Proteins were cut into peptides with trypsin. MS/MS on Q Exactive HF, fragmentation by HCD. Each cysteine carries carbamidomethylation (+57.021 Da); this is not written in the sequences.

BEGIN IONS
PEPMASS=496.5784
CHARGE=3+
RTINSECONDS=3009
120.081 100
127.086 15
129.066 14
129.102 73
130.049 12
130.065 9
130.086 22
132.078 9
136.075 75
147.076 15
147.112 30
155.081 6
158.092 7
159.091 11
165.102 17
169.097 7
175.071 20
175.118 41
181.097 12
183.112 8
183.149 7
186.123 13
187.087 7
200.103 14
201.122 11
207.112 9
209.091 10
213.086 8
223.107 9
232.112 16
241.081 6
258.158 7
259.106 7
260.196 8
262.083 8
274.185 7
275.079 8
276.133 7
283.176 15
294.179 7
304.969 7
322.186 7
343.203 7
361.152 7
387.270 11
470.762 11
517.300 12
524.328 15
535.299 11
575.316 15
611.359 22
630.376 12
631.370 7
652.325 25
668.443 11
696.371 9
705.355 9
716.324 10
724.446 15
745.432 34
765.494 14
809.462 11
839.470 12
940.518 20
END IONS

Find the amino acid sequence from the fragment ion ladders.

The neutral mass of the precursor (m/z 496.5784, 3+) is 1486.713 Da.

y-ion ladder, read starting at the C-terminus, from H2O plus a proton (19.018):
y1 175.118: +156.100 = R
y2 274.185: +99.067 = V
y3 387.270: +113.085 = L/I
y4 524.328: +137.058 = H
y5 611.359: +87.031 = S
y6 724.446: +113.087 = L/I
y7 839.470: +115.024 = D
y8 940.518: +101.048 = T
Subtract the last y ion from the whole peptide (MH+): 547.20 = an unassigned stretch

That gives [547.20 Da]TDLSHLVR; these steps do not settle the rest. Any L could be I.

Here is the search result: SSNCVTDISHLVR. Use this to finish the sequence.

547.20 = SSNC[+57.0215]V (calculated 547.206)
The whole peptide comes to 1486.720 Da, against 1486.713 measured.

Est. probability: 0.99
Marked peaks:
a2	147.076
y1-17	158.092
b2	175.071
y1	175.118
y2	274.185
y3	387.270
y8(2+)	470.762
y4	524.328
y5	611.359
y6	724.446
y7	839.470
y8	940.518